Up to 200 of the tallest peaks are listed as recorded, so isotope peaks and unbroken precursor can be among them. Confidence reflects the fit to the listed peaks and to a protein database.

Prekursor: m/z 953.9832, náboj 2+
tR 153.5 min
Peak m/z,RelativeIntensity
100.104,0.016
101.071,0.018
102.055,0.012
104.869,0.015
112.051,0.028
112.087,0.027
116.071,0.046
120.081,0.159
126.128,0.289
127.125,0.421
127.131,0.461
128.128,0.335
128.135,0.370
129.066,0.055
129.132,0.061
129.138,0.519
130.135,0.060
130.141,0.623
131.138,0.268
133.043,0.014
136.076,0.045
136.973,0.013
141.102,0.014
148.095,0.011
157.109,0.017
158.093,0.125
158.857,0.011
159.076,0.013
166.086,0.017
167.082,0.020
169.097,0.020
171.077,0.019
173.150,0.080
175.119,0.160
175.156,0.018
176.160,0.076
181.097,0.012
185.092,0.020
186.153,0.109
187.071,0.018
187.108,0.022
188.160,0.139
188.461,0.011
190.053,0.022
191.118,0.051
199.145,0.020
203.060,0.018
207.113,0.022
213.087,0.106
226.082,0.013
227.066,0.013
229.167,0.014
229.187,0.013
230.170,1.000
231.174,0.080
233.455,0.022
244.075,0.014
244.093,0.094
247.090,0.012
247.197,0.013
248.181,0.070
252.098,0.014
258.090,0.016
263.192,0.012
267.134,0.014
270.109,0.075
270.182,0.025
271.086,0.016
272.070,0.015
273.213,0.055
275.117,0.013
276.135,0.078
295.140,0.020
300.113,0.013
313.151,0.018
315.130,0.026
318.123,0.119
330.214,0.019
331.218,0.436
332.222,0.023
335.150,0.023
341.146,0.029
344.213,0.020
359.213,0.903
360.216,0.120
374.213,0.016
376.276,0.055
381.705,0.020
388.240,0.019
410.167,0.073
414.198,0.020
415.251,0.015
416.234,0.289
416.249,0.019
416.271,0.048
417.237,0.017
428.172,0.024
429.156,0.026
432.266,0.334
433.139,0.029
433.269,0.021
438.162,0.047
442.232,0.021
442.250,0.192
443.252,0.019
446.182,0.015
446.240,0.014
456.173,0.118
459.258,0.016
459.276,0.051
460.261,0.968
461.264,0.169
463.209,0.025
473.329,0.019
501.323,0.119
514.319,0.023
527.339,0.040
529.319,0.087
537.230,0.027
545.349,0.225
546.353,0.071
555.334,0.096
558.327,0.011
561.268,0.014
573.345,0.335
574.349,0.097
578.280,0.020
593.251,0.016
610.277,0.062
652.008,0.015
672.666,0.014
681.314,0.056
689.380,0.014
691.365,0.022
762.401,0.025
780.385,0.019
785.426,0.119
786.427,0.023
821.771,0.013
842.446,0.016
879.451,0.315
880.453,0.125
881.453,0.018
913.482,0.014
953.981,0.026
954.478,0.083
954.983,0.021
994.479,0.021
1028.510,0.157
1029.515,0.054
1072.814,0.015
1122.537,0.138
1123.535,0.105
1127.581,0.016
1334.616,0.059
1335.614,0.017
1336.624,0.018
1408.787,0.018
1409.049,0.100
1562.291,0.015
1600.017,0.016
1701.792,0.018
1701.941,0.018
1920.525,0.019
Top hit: (+229.16)-ETLPDGADVVAFQC(+57.02)R - near certain
PTMs: a TMT 6/10/11-plex tag on the N-terminus and carbamidomethylation on C14 | Molecular formula: C79[13C]4H132N21[15N]O27S | Theoretical neutral mass: 1905.9458 Da | Explained intensity: 80% | Bond coverage: 13 of 14 | Protein's organism: Emiliania huxleyi | Observed mass: 1905.952 Da
Marked peaks:
101.071,imm Q
102.055,imm E
112.087,imm R-NH3
120.081,imm F
126.128,tag reporter
127.125,tag reporter
127.131,tag reporter
128.128,tag reporter
128.135,tag reporter
129.066,internal-GA
129.132,tag reporter
129.138,tag reporter
130.135,tag reporter
130.141,tag reporter
131.138,tag reporter
133.043,imm C(cam)
157.109,y1-H2O
158.093,y1-NH3
159.076,internal-AD-CO
175.119,y1
185.092,internal-PD-CO
187.071,internal-AD
199.145,internal-VV
213.087,internal-PD
230.170,whole tag
231.174,whole tag M+1
244.093,internal-DGA
270.109,internal-PDG
270.182,internal-VVA
276.135,internal-FQ
318.123,y2-NH3
331.218,a1
332.222,a1 M+1
335.150,y2
341.146,internal-PDGA
359.213,b1
360.216,b1 M+1
432.266,a2
433.269,a2 M+1
442.250,b2-H2O
443.252,b2-H2O M+1
446.182,y3-NH3
446.240,internal-VAFQ
456.173,internal-PDGAD
460.261,b2
461.264,b2 M+1
463.209,y3
545.349,a3
546.353,a3 M+1
555.334,b3-H2O
573.345,b3
574.349,b3 M+1
593.251,y4-NH3
610.277,y4
681.314,y5
780.385,y6
785.426,b5
786.427,b5 M+1
842.446,b6
879.451,y7
880.453,y7 M+1
881.453,y7 M+2
913.482,b7
953.981,prec(2+)
994.479,y8
1028.510,b8
1029.515,b8 M+1
1122.537,y10
1123.535,y10 M+1
1127.581,b9
1334.616,y12
1335.614,y12 M+1
1336.624,y12 M+2

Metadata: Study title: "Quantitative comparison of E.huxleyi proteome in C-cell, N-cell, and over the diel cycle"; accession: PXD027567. The biological source of the sample is Emiliania huxleyi. Enzymatic digestion was performed using trypsin. The mass spectrometer used was Q Exactive HF, with HCD as the fragmentation method.